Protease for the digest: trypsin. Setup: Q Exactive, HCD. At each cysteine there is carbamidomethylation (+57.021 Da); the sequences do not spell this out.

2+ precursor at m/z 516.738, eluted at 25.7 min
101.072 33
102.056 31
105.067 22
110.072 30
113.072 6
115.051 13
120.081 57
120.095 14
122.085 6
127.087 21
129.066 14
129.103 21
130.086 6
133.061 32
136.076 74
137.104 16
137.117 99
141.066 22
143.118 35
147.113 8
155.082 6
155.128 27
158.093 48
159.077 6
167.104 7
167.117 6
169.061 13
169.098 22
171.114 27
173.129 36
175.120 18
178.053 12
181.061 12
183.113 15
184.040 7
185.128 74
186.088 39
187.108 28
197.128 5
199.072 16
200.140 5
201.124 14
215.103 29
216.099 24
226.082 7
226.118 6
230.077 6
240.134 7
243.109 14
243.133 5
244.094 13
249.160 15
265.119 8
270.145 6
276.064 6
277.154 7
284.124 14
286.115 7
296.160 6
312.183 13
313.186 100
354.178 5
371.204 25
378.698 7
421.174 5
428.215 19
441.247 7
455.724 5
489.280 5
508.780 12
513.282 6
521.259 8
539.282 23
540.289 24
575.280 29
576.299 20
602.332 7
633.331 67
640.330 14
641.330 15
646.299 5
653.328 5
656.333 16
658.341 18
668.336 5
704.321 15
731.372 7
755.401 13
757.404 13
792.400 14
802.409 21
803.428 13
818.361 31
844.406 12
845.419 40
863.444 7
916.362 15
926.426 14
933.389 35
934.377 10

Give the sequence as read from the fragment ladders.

For the precursor at m/z 516.738 in charge state 2+, the neutral mass is 1031.461 Da.

Reading the y ions from the C-terminus, with water plus a proton (19.018) as the start:
y1 185.128: +166.110 = R(+10.01)
y2 313.186: +128.058 = Q
y3 428.215: +115.029 = D
y4 575.280: +147.065 = F
y5 704.321: +129.041 = E
y6 818.361: +114.040 = N
y7 933.389: +115.028 = D
From: last y ion; to: whole peptide (MH+); difference: 99.08 = V

Result: VDNEFDQR(+10), 1031.455 Da (calculated).

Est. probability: 99%
Annotation:
101.072	Q immonium
102.056	E immonium
120.081	F immonium
167.117	y1-H2O
185.128	y1
187.108	a2
215.103	b2
296.160	y2-NH3
313.186	y2
428.215	y3
575.280	y4
704.321	y5
818.361	y6
916.362	y7-NH3
933.389	y7